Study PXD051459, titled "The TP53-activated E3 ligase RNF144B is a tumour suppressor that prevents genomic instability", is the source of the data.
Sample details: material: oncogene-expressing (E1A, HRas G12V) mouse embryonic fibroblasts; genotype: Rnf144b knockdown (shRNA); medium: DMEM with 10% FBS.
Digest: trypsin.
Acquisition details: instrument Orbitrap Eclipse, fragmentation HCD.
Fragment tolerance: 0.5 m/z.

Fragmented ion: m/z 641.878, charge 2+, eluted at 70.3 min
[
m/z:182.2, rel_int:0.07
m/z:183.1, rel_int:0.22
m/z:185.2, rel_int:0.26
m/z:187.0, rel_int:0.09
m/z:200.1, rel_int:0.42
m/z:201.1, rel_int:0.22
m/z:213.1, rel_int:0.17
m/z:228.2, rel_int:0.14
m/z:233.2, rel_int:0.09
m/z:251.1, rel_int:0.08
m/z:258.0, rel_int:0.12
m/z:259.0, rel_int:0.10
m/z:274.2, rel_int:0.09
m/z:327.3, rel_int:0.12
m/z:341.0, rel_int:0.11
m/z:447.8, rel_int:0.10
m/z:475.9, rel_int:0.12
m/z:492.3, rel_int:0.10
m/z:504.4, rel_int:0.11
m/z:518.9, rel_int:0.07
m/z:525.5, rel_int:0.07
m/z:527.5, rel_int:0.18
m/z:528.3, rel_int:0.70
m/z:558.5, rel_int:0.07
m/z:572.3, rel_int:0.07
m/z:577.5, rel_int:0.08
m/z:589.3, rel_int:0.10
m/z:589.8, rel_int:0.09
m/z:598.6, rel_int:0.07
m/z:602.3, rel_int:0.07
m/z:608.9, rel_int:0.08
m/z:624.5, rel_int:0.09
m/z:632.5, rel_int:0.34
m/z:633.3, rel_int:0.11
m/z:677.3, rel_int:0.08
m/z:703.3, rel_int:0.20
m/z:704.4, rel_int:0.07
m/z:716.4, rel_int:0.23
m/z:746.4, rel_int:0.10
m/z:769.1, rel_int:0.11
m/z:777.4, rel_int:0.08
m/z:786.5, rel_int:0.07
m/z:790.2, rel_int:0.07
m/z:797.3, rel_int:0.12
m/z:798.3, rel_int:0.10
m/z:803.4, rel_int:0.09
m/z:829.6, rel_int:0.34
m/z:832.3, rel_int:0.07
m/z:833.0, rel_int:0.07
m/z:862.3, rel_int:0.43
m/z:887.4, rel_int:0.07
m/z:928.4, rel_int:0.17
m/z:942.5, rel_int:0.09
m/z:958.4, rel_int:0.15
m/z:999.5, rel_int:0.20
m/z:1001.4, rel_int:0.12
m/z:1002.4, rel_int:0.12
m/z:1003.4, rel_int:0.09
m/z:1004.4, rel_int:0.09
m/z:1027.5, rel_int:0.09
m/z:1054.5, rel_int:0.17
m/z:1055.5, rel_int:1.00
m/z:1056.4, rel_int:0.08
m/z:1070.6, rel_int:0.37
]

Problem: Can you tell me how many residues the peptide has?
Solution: 12 amino acid residues.

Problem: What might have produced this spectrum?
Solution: VLAGILNNVDVR
Estimated confidence: very strong
Runners-up: none found

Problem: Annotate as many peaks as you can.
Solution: a2 (185.2) | b2 (213.1) | y2 (274.2) | y5 (602.3) | prec-H2O^2 (632.5) | y6 (716.4) | b8-H2O (777.4) | y7 (829.6) | y8 (942.5) | y9 (999.5) | y10 (1070.6)

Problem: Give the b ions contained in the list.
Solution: b2.

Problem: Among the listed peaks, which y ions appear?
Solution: y2, y5, y6, y7, y8, y9 and y10.

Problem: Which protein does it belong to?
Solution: Carbohydrate sulfotransferase 14 (Chst14, Q80V53), residues 168 to 179.

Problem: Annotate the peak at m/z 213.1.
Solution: The annotation at m/z 213.1 is b2, which stands for the first 2 residues (VL), charge 1+.